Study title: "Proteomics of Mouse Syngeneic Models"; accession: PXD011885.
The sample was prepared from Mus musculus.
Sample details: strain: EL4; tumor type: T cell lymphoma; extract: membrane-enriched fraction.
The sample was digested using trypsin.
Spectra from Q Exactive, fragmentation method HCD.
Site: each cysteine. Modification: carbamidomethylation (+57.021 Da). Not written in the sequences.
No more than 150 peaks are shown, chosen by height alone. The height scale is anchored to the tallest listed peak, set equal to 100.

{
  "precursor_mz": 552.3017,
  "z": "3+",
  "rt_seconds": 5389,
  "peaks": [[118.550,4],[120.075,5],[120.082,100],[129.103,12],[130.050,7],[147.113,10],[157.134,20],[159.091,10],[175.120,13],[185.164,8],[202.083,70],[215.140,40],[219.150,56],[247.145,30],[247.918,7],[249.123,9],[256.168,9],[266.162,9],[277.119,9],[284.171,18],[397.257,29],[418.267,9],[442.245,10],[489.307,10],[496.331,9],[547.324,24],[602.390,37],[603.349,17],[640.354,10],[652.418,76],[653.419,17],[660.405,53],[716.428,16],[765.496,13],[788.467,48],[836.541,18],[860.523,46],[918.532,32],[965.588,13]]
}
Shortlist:
  VFEANEEALGVVLHK, probability 0.99
Theoretical neutral mass: 1653.8726 Da | Precursor error: +6.4 ppm | Explained intensity: 48% | Backbone bonds with an ion: 10 of 14 | Measured neutral mass: 1653.883 Da | Stretches of unproven order: V1-F2, A4-E6, G10-V11
Explained peaks: 120.082 F immonium, 129.103 y1-H2O, 147.113 y1, 219.150 a2, 247.145 b2, 249.123 int. FE-CO, 256.168 int. GVV, 266.162 y2-H2O, 277.119 int. FE, 284.171 y2, 397.257 y3, 496.331 y4, 640.354 y12++, 652.418 y6, 653.419 y6 iso1, 765.496 y7, 836.541 y8, 965.588 y9